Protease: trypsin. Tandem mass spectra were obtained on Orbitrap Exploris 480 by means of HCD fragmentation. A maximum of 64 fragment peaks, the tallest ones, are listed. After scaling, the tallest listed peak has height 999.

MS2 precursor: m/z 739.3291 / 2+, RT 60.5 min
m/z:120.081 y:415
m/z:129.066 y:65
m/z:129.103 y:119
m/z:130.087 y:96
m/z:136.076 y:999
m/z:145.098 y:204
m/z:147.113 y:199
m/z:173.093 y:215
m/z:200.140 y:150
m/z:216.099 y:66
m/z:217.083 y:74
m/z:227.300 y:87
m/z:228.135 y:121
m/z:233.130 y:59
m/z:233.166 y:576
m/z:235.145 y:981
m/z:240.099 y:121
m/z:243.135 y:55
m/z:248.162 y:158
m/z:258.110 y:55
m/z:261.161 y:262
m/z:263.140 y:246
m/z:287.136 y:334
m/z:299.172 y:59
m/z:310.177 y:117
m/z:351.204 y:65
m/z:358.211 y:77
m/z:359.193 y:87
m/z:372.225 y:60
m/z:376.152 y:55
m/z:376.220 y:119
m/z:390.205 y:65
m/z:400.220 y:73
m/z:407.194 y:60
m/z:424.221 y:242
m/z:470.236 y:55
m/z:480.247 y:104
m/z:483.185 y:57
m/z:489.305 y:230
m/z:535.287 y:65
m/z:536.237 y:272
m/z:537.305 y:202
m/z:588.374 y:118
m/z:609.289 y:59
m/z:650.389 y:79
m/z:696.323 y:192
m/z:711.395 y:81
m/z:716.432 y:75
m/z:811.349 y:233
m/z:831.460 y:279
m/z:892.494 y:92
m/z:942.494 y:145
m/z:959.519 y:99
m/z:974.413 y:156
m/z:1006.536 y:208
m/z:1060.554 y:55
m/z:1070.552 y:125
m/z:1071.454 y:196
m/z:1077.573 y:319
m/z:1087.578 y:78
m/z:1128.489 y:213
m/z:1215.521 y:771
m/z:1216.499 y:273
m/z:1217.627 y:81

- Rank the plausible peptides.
  YVSGPYDSEEGFK 99%

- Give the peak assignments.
  y1 +K: 147.11
y3 +GF: 351.20
y4 +E: 480.25
y5 +E: 609.29
y6 +S: 696.32
y7 +D: 811.35
y8 +Y: 974.41
y9(2+) +P: 536.24
y10 +G: 1128.49
y11 +S: 1215.52
b2 +YV: 263.14
b4 +SG: 407.19
y1-18: 129.10
y1-17: 130.09
a2: 235.15
int(SE): 217.08
int(PYD): 376.15
Imm-F: 120.08
Imm-Y: 136.08

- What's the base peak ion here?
  m/z 136.076 represents Imm-Y, namely the immonium ion of tyrosine.